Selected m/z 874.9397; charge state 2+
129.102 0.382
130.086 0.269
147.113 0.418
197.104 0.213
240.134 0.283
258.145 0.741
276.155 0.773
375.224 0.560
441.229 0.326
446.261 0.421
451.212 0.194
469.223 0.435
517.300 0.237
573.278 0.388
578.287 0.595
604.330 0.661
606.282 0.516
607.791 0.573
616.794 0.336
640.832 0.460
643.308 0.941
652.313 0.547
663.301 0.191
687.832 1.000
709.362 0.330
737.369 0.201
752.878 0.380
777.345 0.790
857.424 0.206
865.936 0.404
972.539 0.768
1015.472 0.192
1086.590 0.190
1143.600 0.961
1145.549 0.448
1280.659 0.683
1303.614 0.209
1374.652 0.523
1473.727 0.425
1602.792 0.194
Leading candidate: MLSHHGNPTGISAAVEK [very strong]
Mods: none
Chemical formula: C74H121N23O24S
Error: -1.5 ppm
Bond coverage: 12 of 16
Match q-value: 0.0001
Source protein: RND transporter, hydrophobe/amphiphile efflux-1 (HAE1) family (MXAN_2967, Q1D847)
Organism: Myxococcus xanthus
Order not fixed by the main ion series: M1-L2, P8-I11
Marked peaks:
129.102 y1-18
130.086 y1-17
147.113 y1
258.145 y2-18
276.155 y2
375.224 y3
441.229 a4
446.261 y4
451.212 b4-18
469.223 b4
517.300 y5
573.278 b11^2+
578.287 a5
604.330 y6
606.282 b5
607.791 b12-18^2+
616.794 b12^2+
640.832 y13^2+
643.308 b13-18^2+
652.313 b13^2+
663.301 b6
687.832 b14^2+
709.362 y14^2+
737.369 b15^2+
752.878 y15^2+
777.345 b7
865.936 prec-18^2+
972.539 y10
1086.590 y11
1143.600 y12
1145.549 b11
1280.659 y13
1303.614 b13
1374.652 b14
1473.727 b15

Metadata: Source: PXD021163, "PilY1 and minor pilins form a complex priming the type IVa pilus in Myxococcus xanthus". The origin of the sample is Myxococcus xanthus DK 1622. Sample details: strain: DK1622 derivative. Protein digestion was performed with trypsin. The data come from Q Exactive.